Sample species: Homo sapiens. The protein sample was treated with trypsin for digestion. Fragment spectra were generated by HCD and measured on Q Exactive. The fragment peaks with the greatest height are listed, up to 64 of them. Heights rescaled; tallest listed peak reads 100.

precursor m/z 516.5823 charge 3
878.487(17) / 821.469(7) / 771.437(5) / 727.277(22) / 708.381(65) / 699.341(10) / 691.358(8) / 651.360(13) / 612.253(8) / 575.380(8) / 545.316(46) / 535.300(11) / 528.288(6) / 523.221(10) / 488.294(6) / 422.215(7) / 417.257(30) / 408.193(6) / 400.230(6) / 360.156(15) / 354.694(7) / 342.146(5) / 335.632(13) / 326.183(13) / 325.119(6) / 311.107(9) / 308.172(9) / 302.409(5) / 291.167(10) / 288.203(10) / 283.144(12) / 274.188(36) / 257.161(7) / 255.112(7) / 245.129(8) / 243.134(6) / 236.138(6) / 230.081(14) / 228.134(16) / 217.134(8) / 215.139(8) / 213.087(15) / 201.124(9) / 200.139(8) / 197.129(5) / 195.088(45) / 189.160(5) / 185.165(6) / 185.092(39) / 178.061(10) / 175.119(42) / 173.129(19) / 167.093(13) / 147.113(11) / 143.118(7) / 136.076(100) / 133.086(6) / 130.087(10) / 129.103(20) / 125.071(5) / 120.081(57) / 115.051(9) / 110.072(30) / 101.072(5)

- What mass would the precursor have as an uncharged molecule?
  Neutral mass: 1546.725 Da; formula: (m/z − 1.00728) × 3.

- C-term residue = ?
  Arginine [R].

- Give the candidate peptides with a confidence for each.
  DPFYM[+15.9949]GLYQK[+114.0429]R
Confidence: firm, 99%

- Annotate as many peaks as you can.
  m/z 136.076: imm. Y
m/z 708.381: y4
m/z 120.081: imm. F
m/z 545.316: y3
m/z 175.119: y1
m/z 185.092: a2
m/z 417.257: y2
m/z 727.277: b6
m/z 878.487: y6
m/z 213.087: b2
m/z 360.156: b3
m/z 523.221: b4
m/z 311.107: int. YM[+15.9949]
m/z 691.358: y4-NH3
m/z 245.129: int. PF
m/z 217.134: int. PF-CO
m/z 612.253: int. PFYM[+15.9949]G
m/z 354.694: y4++
m/z 821.469: y5
m/z 408.193: int. PFY
m/z 528.288: y3-NH3
m/z 400.230: y2-NH3
m/z 342.146: b3-H2O
m/z 101.072: imm. Q